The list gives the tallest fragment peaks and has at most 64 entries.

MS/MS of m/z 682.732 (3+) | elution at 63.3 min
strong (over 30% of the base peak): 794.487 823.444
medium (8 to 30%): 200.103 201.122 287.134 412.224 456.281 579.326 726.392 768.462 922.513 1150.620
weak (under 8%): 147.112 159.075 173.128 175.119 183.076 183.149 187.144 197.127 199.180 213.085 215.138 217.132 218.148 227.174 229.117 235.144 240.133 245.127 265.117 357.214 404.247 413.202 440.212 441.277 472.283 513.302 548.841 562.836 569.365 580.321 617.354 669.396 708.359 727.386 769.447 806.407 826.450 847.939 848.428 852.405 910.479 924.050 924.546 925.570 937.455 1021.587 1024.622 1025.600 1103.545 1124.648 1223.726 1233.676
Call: AQKLEVVKEVVPFYIQR
How sure: firm, 99%
Formula: C96H156N24O25
Explained intensity: 57%
Backbone bonds with an ion: 11 of 16
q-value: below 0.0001
Protein's organism: Nasonia vitripennis
Residues the ladder does not order: A1-Q2, K3-L4, E5-V6, Y14-Q16
Labelled peaks: y1 (175.119); b2-NH3 (183.076); int. VP (197.127); b2 (200.103); int. EV-CO (201.122); int. PF-CO (217.132); int. EV (229.117); int. PF (245.127); int. VKE (357.214); y6++ (412.224); b4 (441.277); int. EVVK (456.281); b9++ (513.302); b10++ (562.836); y4 (579.326); b6 (669.396); y5 (726.392); b7 (768.462); y6-NH3 (806.407); y6 (823.444); y7 (922.513); y15++ (924.050); y15++ iso1 (924.546); y8 (1021.587); b9 (1025.600); b10 (1124.648); y9 (1150.620); b11 (1223.726)

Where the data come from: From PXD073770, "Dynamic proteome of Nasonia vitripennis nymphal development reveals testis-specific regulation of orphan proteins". Organism(s): Nasonia vitripennis. Digestion: trypsin. Instrument of acquisition: Q Exactive HF.